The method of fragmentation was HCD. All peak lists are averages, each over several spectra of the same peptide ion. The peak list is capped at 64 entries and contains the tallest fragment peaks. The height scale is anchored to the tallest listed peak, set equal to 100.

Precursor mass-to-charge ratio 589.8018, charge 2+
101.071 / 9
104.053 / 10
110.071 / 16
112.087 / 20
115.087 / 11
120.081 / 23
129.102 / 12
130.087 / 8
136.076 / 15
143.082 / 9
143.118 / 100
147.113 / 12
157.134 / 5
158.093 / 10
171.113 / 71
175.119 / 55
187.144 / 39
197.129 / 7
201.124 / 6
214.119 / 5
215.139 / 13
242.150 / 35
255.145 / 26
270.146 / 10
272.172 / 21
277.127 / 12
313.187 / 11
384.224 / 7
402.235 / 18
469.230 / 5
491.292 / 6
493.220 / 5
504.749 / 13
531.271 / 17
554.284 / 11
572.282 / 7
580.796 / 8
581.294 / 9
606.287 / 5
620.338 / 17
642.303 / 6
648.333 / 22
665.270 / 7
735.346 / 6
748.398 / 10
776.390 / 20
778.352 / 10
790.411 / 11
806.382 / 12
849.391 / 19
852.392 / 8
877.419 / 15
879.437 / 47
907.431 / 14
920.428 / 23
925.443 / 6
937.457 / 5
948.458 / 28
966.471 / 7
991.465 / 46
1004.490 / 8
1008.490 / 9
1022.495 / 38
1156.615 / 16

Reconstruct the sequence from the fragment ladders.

In neutral form, the 2+ precursor at m/z 589.8018 has a mass of 1177.589 Da.

Start at 19.018 (water plus a proton) and follow the y series from the C-terminus:
y1 175.119: +156.101 = R
y2 272.172: +97.053 = P
y4 531.271: +259.099 = a gap, perhaps C + R, or M + Q
y(n) 937.457: +406.186 = an unread stretch
y(n) 1008.490: +71.033 = A
From the end of the y ladder to the whole peptide (MH+): 170.11 = a gap, perhaps A + V, or G + L/I

The b series goes from the N-terminus, and its starting value is a proton (1.007):
b2 171.113: +170.106 = a gap, perhaps A + V, or G + L/I
b3 242.150: +71.037 = A
b4 313.187: +71.037 = A
b5 384.224: +71.037 = A
b7 648.333: +264.109 = a gap, perhaps T + Y
b8 776.390: +128.057 = Q
b9 907.431: +131.041 = M
b10 1004.490: +97.059 = P
Whole peptide (MH+, less water) minus the last b ion: 156.10 = R

Sequence with mass gaps: <gap 170.106>AAA<gap 264.109>QMPR.

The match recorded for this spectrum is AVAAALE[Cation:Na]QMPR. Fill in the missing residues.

170.106: AV, 170.106 by calculation
264.109: LE[Cation:Na], 264.109 by calculation
Whole peptide: calculated 1177.589 Da, measured 1177.589.

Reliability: firm
Explained peaks: y1 = 175.119, y2 = 272.172, y4 = 531.271, y8 = 937.457, y8++ = 469.230, y9 = 1008.490, y9++ = 504.749, y10++ = 554.284, b2 = 171.113, b3 = 242.150, b4 = 313.187, b5 = 384.224, b7 = 648.333, b8 = 776.390, b9 = 907.431, b10 = 1004.490, y1-NH3 = 158.093, y2-NH3 = 255.145, y5-NH3 = 665.270, y6-NH3 = 778.352, y7-NH3 = 849.391, y8-NH3 = 920.428, y9-NH3 = 991.465, a2 = 143.118, a7 = 620.338, a8 = 748.398, a9 = 879.437, p-H2O++ = 580.796, p-NH3++ = 581.294, AA-CO internal = 115.087, AA internal = 143.082, AAA internal = 214.119, imm Q = 101.071, imm M = 104.053, imm R-NH3 = 112.087